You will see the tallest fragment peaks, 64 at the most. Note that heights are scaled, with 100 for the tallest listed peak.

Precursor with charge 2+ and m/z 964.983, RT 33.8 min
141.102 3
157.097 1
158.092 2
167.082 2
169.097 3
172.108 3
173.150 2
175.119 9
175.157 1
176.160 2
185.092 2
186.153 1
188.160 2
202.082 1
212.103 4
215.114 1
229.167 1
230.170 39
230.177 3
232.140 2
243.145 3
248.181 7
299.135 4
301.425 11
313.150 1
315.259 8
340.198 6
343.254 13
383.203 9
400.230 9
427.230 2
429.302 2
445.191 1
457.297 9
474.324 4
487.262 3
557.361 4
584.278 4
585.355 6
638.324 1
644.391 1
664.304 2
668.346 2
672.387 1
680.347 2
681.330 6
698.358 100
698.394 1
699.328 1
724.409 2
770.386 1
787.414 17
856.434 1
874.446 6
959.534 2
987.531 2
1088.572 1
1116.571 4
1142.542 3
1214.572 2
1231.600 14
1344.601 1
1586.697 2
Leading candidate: [+229.1629]-LNQSDSIEDPNSPAGR, confident
Modified residues: a TMT 6/10/11-plex tag on the N-terminus | Molecular formula: C76[13C]4H130N23[15N]O31 | Monoisotopic mass: 1927.9438 Da | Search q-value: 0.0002 | Species: Mus musculus | Precursor neutral mass: 1927.951 Da
Fragment matches:
* 141.102 = PA-CO internal
* 157.097 = SP-CO internal
* 158.092 = y1-NH3
* 167.082 = SP-H2O internal
* 169.097 = PA internal
* 175.119 = y1
* 185.092 = SP internal
* 202.082 = NS internal
* 212.103 = PN internal
* 215.114 = y2-NH3
* 230.170 = whole tag
* 232.140 = y2
* 299.135 = PNS internal
* 313.150 = SPAG internal
* 315.259 = a1
* 343.254 = b1
* 383.203 = y4-NH3
* 400.230 = y4
* 429.302 = a2
* 445.191 = DSIE internal
* 457.297 = b2
* 487.262 = y5
* 557.361 = a3
* 584.278 = y6-NH3
* 585.355 = b3
* 644.391 = a4
* 672.387 = b4
* 680.347 = y7-H2O
* 681.330 = y7-NH3
* 698.358 = y7
* 770.386 = b5-NH3
* 787.414 = b5
* 856.434 = b6-H2O
* 874.446 = b6
* 959.534 = a7
* 987.531 = b7
* 1088.572 = a8
* 1116.571 = b8
* 1142.542 = y11
* 1214.572 = b9-NH3
* 1231.600 = b9
* 1344.601 = y13
* 1586.697 = y15

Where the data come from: Taxon: Mus musculus. Sample details: run type: fraction series; material: hippocampus; time: 12 months of age; extract: RIPA-insoluble fraction (8 M urea, 2% SDS); tmt mix: wild type and N40K transgenic; fraction: 25. Digested with trypsin. Spectra were recorded on Q Exactive HF using HCD fragmentation.